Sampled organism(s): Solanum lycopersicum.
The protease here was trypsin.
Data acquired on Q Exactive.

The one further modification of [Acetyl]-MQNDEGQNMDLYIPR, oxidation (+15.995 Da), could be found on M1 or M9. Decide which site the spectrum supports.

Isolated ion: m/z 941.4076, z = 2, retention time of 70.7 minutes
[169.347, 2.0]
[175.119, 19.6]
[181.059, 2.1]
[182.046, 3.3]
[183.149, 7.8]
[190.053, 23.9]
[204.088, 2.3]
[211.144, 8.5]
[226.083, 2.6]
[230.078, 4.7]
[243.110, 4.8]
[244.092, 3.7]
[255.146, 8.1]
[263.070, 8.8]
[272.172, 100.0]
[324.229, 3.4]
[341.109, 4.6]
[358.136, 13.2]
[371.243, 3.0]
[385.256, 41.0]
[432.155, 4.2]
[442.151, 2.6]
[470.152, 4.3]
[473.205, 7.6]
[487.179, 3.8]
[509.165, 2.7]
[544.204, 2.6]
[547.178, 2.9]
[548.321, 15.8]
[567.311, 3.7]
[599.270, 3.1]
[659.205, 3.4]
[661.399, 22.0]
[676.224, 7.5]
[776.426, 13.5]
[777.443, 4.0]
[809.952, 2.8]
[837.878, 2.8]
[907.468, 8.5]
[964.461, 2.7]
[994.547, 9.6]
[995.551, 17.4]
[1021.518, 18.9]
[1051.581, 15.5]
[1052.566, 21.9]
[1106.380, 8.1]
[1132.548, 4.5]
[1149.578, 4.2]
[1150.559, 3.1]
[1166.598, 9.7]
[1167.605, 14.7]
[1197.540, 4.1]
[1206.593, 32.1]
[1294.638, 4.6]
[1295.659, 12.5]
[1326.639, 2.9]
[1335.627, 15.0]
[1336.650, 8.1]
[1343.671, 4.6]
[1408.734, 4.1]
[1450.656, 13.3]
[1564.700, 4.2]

Looking at b1 at 190.053, y8 at 1021.518 and y10 at 1206.593, the match is with M1, not with M9. The modification sits at M1, so the peptide is [Acetyl]-M[Oxidation]QNDEGQNMDLYIPR.

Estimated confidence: secure
Peak identities: 175.119 is y1; 183.149 is internal-IP-CO; 190.053 is b1; 211.144 is internal-IP; 230.078 is internal-ND; 243.110 is internal-QN; 255.146 is y2-NH3; 272.172 is y2; 358.136 is internal-QND; 385.256 is y3; 432.155 is b3; 487.179 is internal-QNDE; 547.178 is b4; 548.321 is y4; 659.205 is b5-NH3; 661.399 is y5; 676.224 is b5; 776.426 is y6; 837.878 is y14-H2O++; 907.468 is y7; 1021.518 is y8; 1106.380 is b9; 1132.548 is y9-NH3; 1149.578 is y9; 1206.593 is y10; 1335.627 is y11; 1450.656 is y12; 1564.700 is y13
Apparently also in the isolation window: DM[Oxidation]PLLQDGPPPGGFAPVR, charge 2, m/z 940.47; its peaks: 263.070 is b2; 371.243 is y3; 473.205 is b4; 994.547 is y10; 1166.598 is y12